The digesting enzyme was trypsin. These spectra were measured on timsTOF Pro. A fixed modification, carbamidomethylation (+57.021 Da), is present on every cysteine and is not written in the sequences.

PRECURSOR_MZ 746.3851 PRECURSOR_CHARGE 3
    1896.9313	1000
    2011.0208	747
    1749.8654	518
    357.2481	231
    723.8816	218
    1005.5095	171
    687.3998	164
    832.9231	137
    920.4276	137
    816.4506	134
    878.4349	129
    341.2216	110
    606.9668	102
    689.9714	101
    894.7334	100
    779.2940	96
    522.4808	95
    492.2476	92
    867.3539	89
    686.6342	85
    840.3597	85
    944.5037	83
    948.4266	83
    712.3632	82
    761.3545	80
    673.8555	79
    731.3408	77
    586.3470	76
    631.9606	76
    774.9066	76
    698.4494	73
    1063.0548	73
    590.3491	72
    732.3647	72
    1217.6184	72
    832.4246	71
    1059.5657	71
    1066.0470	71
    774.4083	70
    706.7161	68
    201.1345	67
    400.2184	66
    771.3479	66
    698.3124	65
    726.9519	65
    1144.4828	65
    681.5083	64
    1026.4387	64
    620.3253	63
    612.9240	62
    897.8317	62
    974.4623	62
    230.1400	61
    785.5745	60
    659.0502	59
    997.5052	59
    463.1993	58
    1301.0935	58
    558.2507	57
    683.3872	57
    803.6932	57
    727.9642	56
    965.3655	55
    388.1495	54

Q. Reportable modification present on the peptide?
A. No, none to report.

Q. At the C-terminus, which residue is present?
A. Lysine (K).

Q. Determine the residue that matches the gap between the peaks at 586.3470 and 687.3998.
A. Spacing 101.0528 -> threonine (T), residue mass 101.0477.

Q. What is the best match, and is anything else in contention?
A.
1. NLLFSDTTKCLQETTQPLK - 0.99

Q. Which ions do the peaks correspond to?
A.
341.2216,b_3+
357.2481,y_3+
400.2184,y_7-NH3++
586.3470,y_5+
687.3998,y_6+
723.8816,y_12++
774.4083,y_13++
774.9066,y_13++ 13C
816.4506,y_7+
944.5037,y_8+
1005.5095,y_17++
1217.6184,y_10+
1749.8654,y_15+
1896.9313,y_16+